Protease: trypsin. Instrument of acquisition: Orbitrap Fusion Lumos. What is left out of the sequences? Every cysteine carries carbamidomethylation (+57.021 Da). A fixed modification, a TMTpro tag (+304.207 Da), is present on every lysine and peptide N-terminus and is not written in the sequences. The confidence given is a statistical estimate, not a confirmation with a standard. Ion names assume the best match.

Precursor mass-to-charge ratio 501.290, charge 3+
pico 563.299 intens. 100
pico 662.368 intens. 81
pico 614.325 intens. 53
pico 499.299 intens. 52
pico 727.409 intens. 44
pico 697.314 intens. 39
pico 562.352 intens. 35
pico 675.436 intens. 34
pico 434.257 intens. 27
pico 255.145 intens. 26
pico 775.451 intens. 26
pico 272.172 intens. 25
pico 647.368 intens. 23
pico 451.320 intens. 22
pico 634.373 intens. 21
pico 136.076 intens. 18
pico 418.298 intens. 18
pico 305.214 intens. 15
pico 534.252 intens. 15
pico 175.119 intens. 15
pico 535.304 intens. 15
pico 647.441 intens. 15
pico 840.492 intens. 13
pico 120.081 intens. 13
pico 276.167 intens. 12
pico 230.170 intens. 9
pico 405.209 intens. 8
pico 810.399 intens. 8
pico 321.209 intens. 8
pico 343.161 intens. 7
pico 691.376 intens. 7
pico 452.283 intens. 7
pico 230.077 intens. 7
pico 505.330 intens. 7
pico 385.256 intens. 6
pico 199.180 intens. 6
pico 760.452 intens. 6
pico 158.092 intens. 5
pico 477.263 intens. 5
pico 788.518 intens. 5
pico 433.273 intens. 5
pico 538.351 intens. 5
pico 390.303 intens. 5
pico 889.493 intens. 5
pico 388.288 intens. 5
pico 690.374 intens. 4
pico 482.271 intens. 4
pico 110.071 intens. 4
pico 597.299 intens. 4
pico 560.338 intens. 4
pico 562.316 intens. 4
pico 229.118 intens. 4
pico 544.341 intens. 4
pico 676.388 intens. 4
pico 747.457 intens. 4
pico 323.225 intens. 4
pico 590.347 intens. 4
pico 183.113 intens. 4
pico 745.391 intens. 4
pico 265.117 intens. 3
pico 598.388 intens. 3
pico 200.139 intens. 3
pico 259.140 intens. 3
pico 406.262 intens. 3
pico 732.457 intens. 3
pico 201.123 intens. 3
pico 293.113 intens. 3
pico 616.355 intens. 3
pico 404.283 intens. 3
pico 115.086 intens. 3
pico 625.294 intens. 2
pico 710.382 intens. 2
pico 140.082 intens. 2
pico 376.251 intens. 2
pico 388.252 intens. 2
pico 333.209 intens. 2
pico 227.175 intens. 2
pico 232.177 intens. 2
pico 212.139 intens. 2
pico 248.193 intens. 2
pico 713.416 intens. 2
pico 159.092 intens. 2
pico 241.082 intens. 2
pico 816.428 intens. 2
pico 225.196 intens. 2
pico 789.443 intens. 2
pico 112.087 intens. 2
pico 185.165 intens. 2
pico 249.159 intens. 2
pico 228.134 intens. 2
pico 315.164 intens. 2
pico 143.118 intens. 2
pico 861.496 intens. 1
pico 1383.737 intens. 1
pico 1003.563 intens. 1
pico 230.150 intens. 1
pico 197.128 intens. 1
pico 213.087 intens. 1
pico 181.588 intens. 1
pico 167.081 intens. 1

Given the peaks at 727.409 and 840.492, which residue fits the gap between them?
Observed difference: 113.083. Matching residue: leucine or isoleucine (L/I). Residue mass: 113.084.

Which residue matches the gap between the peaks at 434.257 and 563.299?
A difference of 129.042 is observed; it matches glutamate (E), residue mass 129.043.

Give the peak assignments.
imm(R-NH3) 112.09
y(1)-NH3 158.09
y(1) 175.12
internal LL-CO 199.18
internal NI-CO 200.14
internal EV-CO 201.12
internal LL 227.18
internal NI 228.13
internal EV 229.12
internal DN 230.08
y(2)-NH3 255.15
y(2) 272.17
cleaved tag 305.21
internal LDN 343.16
y(3) 385.26
a(1) 406.26
b(1) 434.26
y(4)-NH3 482.27
y(4) 499.30
a(2) 535.30
b(2) 563.30
y(5)-NH3 597.30
y(5) 614.33
a(3) 634.37
b(3) 662.37
y(6)-NH3 710.38
y(6) 727.41
a(4) 747.46
b(4) 775.45
y(7) 840.49
b(6) 1003.56

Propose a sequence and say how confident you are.
EEVLLDNIPR (very strong, 99%)

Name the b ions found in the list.
b1, b2, b3, b4 and b6.